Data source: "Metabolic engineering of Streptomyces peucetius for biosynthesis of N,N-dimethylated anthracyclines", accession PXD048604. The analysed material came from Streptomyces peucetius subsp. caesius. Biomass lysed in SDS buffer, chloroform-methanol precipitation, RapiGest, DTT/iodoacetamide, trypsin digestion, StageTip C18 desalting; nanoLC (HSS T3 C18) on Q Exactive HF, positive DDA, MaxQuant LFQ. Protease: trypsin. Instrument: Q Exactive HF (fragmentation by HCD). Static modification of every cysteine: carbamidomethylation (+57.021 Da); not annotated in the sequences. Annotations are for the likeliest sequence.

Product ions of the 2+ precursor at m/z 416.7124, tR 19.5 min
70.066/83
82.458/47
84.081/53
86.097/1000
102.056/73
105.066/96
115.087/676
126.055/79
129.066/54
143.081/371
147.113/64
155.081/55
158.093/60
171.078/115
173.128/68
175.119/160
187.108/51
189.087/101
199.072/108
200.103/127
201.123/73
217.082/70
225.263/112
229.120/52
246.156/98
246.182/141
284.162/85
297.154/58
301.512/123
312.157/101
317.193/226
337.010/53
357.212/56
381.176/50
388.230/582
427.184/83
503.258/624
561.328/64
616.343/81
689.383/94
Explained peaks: 175.119 y1 +R; 246.156 y2 +A; 317.193 y3 +A; 388.230 y4 +A; 503.258 y5 +D; 616.343 y6 +I; 217.082 b2 +ES; 158.093 y1-17; 199.072 b2-18; 312.157 b3-18; 427.184 b4-18; 102.056 a1; 189.087 a2; 115.087 AA-28 internal; 143.081 AA internal; 173.128 SI-28 internal; 201.123 SI internal; 229.120 ID internal; 86.097 imm L/I
Call: ESIDAAAR
Confidence: 99%
Competing matches: none
Explained intensity: 73%; Bonds covered: 6 of 7; Observed mass: 831.410 Da; Stretches of unproven order: E1-S2